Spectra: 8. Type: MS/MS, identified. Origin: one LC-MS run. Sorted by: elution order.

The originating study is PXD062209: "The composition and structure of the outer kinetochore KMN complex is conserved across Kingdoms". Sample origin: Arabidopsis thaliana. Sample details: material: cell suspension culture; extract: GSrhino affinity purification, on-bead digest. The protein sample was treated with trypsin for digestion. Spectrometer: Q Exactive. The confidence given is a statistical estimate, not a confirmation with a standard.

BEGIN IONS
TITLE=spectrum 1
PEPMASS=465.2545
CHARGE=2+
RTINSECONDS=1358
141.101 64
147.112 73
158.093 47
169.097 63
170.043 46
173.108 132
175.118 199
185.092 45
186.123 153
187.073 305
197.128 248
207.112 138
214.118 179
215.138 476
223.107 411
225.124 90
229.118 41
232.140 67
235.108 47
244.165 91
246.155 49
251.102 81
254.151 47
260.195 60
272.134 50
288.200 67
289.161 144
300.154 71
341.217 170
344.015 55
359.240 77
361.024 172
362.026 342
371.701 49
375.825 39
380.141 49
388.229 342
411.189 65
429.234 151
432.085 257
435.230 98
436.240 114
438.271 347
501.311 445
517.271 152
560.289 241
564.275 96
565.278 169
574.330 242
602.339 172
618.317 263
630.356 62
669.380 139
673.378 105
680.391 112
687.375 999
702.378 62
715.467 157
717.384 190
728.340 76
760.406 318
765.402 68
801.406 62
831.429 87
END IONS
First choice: EIGEIVNR - 99%
Chemical formula: C39H68N12O14; Monoisotopic mass: 928.4978 Da; Precursor neutral mass: 928.494 Da
Fragment matches:
y1-NH3 158.09
y1 175.12
a2 215.14
b2-H2O 225.12
y2-NH3 272.13
y2 289.16
b3 300.15
y3 388.23
b4-H2O 411.19
y4 501.31
y5 630.36
y6 687.38

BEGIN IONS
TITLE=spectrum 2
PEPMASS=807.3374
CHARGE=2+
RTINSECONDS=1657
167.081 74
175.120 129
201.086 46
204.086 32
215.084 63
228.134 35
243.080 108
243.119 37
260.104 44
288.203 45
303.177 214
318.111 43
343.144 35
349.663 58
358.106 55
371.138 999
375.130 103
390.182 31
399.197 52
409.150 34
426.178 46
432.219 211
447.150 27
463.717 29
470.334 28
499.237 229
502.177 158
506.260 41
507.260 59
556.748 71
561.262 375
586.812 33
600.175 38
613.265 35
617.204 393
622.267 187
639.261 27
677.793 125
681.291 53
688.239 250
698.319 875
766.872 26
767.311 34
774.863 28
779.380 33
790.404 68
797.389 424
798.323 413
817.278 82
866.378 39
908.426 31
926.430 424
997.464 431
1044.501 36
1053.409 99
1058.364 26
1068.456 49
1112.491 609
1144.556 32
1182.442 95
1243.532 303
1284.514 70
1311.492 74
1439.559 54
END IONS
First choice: [Gln->pyro-Glu]-QMQMDAEVHEEQR - 99%
Chemical formula: C64H100N20O25S2; Monoisotopic mass: 1612.6610 Da; Precursor neutral mass: 1612.660 Da
Fragment matches:
y1 175.12
internal AE 201.09
a2 215.08
b2 243.08
internal MQ 260.10
y2 303.18
internal MDA 318.11
a3 343.14
b3 371.14
internal QMD 375.13
y6^2+ 399.20
y3 432.22
internal MDAE 447.15
y7^2+ 463.72
y8^2+ 499.24
b4 502.18
y9^2+ 556.75
y4 561.26
b5-NH3 600.18
y10-H2O^2+ 613.27
b5 617.20
y10^2+ 622.27
y11-NH3^2+ 677.79
y5-NH3 681.29
b6 688.24
y5 698.32
y6-H2O 779.38
y6 797.39
p-H2O^2+ 798.32
b7 817.28
y7-H2O 908.43
y7 926.43
y8 997.46
b9 1053.41
y9 1112.49
b10 1182.44
y10 1243.53
b11 1311.49
b12 1439.56

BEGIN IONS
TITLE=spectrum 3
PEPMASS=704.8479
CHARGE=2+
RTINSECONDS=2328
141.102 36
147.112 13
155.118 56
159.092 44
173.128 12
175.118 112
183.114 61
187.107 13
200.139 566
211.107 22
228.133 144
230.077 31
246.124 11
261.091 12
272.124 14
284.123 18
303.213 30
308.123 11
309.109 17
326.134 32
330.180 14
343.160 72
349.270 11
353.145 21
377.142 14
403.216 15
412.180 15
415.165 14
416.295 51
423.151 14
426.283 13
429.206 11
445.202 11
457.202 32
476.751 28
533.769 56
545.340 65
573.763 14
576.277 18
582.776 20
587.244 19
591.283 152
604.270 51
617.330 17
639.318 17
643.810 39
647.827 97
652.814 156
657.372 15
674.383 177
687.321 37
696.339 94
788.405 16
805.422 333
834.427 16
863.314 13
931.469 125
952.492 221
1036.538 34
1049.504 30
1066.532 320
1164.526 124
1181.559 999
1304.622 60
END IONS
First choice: NIDNFMEELKR - 99%
Chemical formula: C60H97N17O20S; Monoisotopic mass: 1407.6816 Da; Precursor neutral mass: 1407.681 Da
Fragment matches:
y1 175.12
a2 200.14
b2-NH3 211.11
b2 228.13
internal DN 230.08
internal ME 261.09
y2 303.21
b3-NH3 326.13
b3 343.16
internal DNF 377.14
y6^2+ 403.22
y3 416.30
a4 429.21
b4 457.20
y7^2+ 476.75
y8^2+ 533.77
y4 545.34
a5 576.28
y9-NH3^2+ 582.78
b5-NH3 587.24
y9^2+ 591.28
b5 604.27
y10-NH3^2+ 639.32
y10^2+ 647.83
y5 674.38
p-NH3^2+ 696.34
y6 805.42
y7 952.49
y8-NH3 1049.50
y8 1066.53
y9-NH3 1164.53
y9 1181.56

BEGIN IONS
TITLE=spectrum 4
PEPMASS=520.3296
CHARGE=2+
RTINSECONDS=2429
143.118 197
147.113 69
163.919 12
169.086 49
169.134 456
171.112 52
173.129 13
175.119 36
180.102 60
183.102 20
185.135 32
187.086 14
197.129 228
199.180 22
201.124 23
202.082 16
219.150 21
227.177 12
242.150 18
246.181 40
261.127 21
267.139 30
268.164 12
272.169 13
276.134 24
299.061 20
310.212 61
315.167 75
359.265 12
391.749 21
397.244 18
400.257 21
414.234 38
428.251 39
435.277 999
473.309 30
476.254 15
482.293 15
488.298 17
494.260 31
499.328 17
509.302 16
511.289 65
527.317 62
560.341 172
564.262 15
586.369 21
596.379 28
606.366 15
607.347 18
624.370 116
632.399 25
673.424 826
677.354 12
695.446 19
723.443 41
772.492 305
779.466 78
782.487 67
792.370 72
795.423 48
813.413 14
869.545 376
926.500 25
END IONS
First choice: AVPVLSNLVK - 99%
Chemical formula: C48H86N12O13; Monoisotopic mass: 1038.6437 Da; Precursor neutral mass: 1038.645 Da
Fragment matches:
a2 143.12
y1 147.11
internal VP-CO 169.13
b2 171.11
internal LS-CO 173.13
internal VP 197.13
internal LS 201.12
internal SN 202.08
y2 246.18
b3 268.16
internal PVL 310.21
internal LSN 315.17
y3 359.27
internal PVLS 397.24
internal VLSN 414.23
internal LSNL 428.25
y8^2+ 435.28
y4 473.31
internal PVLSN 511.29
y5 560.34
internal PVLSNL 624.37
y6 673.42
y7 772.49
y8 869.55

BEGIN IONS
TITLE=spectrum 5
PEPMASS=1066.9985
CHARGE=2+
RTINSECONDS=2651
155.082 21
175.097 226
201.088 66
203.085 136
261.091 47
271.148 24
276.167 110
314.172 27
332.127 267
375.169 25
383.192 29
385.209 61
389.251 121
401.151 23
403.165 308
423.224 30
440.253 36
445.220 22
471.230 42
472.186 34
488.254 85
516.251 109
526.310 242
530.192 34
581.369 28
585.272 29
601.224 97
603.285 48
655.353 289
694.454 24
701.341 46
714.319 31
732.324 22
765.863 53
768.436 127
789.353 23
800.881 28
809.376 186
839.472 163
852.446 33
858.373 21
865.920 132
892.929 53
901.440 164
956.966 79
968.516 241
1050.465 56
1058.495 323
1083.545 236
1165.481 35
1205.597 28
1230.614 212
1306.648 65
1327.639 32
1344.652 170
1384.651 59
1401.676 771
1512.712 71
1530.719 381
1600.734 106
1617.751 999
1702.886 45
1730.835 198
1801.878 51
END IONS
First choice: AMEALSEGNFDEAIEHLTR - 99%
Chemical formula: C90H141N25O33S; Monoisotopic mass: 2131.9844 Da; Precursor neutral mass: 2131.982 Da
Fragment matches:
internal EA 201.09
b2 203.09
internal ME 261.09
y2 276.17
internal EAL 314.17
b3 332.13
a4 375.17
y3 389.25
b4 403.17
a5 488.25
b5 516.25
y4 526.31
b6-H2O 585.27
b6 603.29
y5 655.35
y12^2+ 701.34
b7-H2O 714.32
b7 732.32
y13^2+ 765.86
y6 768.44
b8 789.35
y14^2+ 809.38
y7 839.47
y15^2+ 865.92
y16-NH3^2+ 892.93
y16^2+ 901.44
y8 968.52
b10 1050.47
p-NH3^2+ 1058.50
y9 1083.55
b11 1165.48
y10 1230.61
y11-NH3 1327.64
y11 1344.65
y12-NH3 1384.65
y12 1401.68
y13-H2O 1512.71
y13 1530.72
y14-NH3 1600.73
y14 1617.75
y15 1730.84
y16 1801.88

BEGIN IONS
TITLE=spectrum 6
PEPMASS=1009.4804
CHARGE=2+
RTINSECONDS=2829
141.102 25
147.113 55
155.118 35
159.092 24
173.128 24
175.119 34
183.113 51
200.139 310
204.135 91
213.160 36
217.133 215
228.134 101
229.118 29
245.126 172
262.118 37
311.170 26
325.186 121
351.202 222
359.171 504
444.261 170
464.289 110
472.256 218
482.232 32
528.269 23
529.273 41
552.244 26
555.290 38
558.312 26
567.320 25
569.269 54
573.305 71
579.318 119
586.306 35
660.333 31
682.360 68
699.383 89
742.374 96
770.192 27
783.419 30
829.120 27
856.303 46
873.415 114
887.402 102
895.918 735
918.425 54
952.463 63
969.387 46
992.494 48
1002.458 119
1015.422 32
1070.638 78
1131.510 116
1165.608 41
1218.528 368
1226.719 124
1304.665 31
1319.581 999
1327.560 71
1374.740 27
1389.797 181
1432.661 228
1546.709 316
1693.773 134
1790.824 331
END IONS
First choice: NLPFNITSEEMYDIFGK - 99%
Chemical formula: C92H136N20O29S; Monoisotopic mass: 2016.9503 Da; Precursor neutral mass: 2016.946 Da
Fragment matches:
y1 147.11
a2 200.14
y2 204.14
internal PF-CO 217.13
b2 228.13
internal DI 229.12
internal PF 245.13
internal FN 262.12
b3 325.19
y3 351.20
internal PFN 359.17
a4 444.26
y4 464.29
b4 472.26
b5-NH3 569.27
internal PFNIT 573.31
y5 579.32
b5 586.31
internal PFNITS 660.33
b6-NH3 682.36
b6 699.38
y6 742.37
y7 873.42
y15-NH3^2+ 887.40
y15^2+ 895.92
y16^2+ 952.46
y8 1002.46
y9 1131.51
y10 1218.53
y11 1319.58
y12 1432.66
y13 1546.71
y14 1693.77
y15 1790.82

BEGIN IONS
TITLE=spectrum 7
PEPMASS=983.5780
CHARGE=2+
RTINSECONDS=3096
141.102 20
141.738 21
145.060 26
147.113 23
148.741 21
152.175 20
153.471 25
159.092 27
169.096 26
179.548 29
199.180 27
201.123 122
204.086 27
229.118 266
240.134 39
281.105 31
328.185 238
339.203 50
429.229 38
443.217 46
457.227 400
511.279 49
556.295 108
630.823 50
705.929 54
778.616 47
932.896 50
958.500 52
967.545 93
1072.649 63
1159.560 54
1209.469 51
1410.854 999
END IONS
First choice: DLVEVPAAVLSSLEVILAK - 90%
Chemical formula: C90H156N20O28; Monoisotopic mass: 1965.1398 Da; Precursor neutral mass: 1965.141 Da
Fragment matches:
internal PA-CO 141.10
y1 147.11
internal PA 169.10
a2 201.12
b2 229.12
internal PAA 240.13
b3 328.19
internal VPAA 339.20
b4 457.23
b5 556.30
y14^2+ 705.93
y10 1072.65
y14 1410.85

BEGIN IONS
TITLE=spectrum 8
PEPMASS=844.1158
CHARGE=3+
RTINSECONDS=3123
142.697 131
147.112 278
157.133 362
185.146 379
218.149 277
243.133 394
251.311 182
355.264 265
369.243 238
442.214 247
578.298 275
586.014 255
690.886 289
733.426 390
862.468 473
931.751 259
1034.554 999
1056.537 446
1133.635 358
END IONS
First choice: AIIEAQTAEEVLEVTAETIMAVAK - 90%
Chemical formula: C110H188N26O39S; Monoisotopic mass: 2529.3248 Da; Precursor neutral mass: 2529.326 Da
Fragment matches:
y1 147.11
a2 157.13
y2 218.15
internal IE 243.13
y7 733.43
y8 862.47
y10 1034.55